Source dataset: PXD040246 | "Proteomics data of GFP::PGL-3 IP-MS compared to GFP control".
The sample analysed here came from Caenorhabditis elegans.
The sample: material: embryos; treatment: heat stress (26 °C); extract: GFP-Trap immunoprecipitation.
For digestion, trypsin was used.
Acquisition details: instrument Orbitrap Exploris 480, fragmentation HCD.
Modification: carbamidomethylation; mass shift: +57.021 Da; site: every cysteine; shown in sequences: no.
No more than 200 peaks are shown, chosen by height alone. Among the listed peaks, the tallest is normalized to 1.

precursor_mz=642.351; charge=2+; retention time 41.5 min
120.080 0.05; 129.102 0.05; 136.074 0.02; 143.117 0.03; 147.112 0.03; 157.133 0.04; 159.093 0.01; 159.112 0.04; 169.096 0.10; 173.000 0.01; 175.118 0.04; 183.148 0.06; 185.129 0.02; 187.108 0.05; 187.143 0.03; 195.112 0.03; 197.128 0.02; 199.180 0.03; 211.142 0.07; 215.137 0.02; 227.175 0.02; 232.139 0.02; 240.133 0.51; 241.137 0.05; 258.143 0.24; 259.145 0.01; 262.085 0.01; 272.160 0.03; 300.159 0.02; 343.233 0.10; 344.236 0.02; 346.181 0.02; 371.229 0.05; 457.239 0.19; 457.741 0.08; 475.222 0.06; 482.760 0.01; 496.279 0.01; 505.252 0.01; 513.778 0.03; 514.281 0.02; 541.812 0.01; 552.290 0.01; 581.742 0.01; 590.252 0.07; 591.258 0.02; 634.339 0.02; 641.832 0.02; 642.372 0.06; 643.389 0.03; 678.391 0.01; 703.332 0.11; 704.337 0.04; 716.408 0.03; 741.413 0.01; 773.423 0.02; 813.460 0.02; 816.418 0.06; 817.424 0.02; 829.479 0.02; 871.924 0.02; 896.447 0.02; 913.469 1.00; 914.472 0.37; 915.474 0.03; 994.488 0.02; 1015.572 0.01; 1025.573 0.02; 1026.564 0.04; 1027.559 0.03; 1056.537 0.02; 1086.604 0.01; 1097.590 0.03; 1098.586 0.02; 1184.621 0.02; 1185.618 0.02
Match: VSALPLIDENGR, 0.99
Modified residues: none
Molecular formula: C55H94N16O19
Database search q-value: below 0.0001
Protein's organism: Caenorhabditis elegans
Precursor neutral mass: 1282.687 Da
Residues whose order the peaks leave open: none
Annotated peaks: 157.133 internal AL-CO, 159.112 a(2), 169.096 b(2)-H2O, 175.118 y(1), 183.148 internal LP-CO, 185.129 internal AL, 187.108 b(2), 199.180 internal LI-CO, 211.142 internal LP, 227.175 internal LI, 232.139 y(2), 240.133 b(3)-H2O, 241.137 b(3)-H2O iso1, 258.143 b(3), 259.145 b(3) iso1, 272.160 internal SAL, 343.233 a(4), 344.236 a(4) iso1, 346.181 y(3), 371.229 b(4), 457.239 y(8)++, 457.741 y(8)++ iso1, 475.222 y(4), 513.778 y(9)++, 514.281 y(9)++ iso1, 590.252 y(5), 591.258 y(5) iso1, 703.332 y(6), 704.337 y(6) iso1, 816.418 y(7), 817.424 y(7) iso1, 896.447 y(8)-NH3, 913.469 y(8), 914.472 y(8) iso1, 915.474 y(8) iso2, 1026.564 y(9), 1027.559 y(9) iso1, 1097.590 y(10), 1098.586 y(10) iso1, 1184.621 y(11), 1185.618 y(11) iso1